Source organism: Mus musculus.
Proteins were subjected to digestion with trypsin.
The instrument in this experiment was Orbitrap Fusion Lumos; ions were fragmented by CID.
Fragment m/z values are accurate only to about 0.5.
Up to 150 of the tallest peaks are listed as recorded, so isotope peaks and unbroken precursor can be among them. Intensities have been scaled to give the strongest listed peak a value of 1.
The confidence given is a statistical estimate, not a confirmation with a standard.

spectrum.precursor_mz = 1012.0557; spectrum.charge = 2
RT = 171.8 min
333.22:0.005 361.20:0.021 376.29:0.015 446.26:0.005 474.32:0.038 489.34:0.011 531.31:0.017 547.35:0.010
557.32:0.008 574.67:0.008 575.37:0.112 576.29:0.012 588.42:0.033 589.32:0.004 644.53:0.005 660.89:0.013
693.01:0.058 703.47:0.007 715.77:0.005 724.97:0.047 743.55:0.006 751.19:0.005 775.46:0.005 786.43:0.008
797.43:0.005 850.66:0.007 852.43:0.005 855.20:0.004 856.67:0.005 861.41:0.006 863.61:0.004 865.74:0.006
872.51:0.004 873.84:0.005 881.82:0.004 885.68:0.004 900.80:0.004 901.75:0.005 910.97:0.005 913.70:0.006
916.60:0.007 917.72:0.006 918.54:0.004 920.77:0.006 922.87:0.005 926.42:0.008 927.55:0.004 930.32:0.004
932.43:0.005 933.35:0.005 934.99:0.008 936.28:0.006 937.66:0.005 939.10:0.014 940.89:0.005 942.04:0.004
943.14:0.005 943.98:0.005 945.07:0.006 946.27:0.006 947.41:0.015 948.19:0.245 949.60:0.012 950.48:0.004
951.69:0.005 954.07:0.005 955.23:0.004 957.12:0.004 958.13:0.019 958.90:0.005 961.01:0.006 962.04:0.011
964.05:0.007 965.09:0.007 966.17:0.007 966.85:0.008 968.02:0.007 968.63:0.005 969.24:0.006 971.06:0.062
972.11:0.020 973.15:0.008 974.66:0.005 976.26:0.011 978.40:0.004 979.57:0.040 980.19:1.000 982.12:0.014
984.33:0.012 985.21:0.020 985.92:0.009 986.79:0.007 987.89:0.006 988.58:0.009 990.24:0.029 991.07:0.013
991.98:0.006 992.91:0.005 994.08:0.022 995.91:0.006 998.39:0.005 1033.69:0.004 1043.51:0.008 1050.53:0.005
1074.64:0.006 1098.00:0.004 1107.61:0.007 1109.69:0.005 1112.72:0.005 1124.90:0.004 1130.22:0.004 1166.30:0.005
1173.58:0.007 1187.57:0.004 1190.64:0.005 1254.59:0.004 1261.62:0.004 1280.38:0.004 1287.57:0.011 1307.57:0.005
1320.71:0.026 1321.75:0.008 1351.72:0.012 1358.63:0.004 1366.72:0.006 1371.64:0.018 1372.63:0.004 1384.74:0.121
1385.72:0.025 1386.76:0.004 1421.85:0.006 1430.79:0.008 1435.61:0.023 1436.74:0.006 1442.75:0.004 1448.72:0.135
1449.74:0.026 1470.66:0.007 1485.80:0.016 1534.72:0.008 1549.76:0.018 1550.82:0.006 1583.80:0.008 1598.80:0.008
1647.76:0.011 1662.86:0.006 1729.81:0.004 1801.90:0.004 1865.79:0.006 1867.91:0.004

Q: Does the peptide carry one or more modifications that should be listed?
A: Yes. The peptide carries the following: a TMT 6/10/11-plex tag on the N-terminus, oxidation on M6, oxidation on M10 and a TMT 6/10/11-plex tag on K14.

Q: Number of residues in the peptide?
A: The peptide has 14 residues.

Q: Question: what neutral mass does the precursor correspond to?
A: Neutral mass: 2022.097 Da; formula: (m/z − 1.00728) × 2.

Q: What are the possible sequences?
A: (tmt)-MLTPPM(ox)GTVM(ox)DVLK(tmt) (confident)

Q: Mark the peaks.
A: 588.42 y(3), 1448.72 y(11), 724.97 y(11)^2, 361.20 b(1), 474.32 b(2), 575.37 b(3), 1320.71 b(10), 1435.61 b(11), 576.29 b(3) iso1, 589.32 y(3) iso1, 1321.75 b(10) iso1, 1436.74 b(11) iso1, 1449.74 y(11) iso1

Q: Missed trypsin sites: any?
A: No site was missed.

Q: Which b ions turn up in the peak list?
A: b1, b2, b3, b10 and b11.

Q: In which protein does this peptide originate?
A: Transforming growth factor-beta-induced protein ig-h3 (Tgfbi, P82198), residues 497 to 510.